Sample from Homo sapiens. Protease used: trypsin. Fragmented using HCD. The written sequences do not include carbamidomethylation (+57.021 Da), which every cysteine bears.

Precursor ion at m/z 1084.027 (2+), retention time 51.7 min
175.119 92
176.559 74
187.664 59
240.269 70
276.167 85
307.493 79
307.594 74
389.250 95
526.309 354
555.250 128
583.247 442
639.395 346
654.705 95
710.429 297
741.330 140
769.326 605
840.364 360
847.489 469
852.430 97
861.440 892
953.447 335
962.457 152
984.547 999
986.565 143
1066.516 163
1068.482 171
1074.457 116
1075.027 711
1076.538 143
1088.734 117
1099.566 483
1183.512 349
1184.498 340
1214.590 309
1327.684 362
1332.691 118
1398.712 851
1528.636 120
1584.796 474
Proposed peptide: SGVSDHWALDDHHALHLTR (0.99)
PTMs: none
Theoretical neutral mass: 2166.0355 Da
Bond coverage: 15 of 18
Protein: Methylcrotonoyl-CoA carboxylase beta chain, mitochondrial (MCCC2, Q9HCC0)
Residues: 270-288
Measured neutral mass: 2166.039 Da
Fragment ions: 175.119 is y1; 276.167 is y2; 389.250 is y3; 526.309 is y4; 555.250 is a6; 583.247 is b6; 639.395 is y5; 710.429 is y6; 741.330 is a7; 769.326 is b7; 840.364 is b8; 847.489 is y7; 852.430 is y14-H2O++; 861.440 is y14++; 953.447 is b9; 962.457 is y16++; 984.547 is y8; 1068.482 is b10; 1075.027 is prec-H2O++; 1099.566 is y9; 1183.512 is b11; 1214.590 is y10; 1327.684 is y11; 1398.712 is y12; 1528.636 is b14; 1584.796 is y13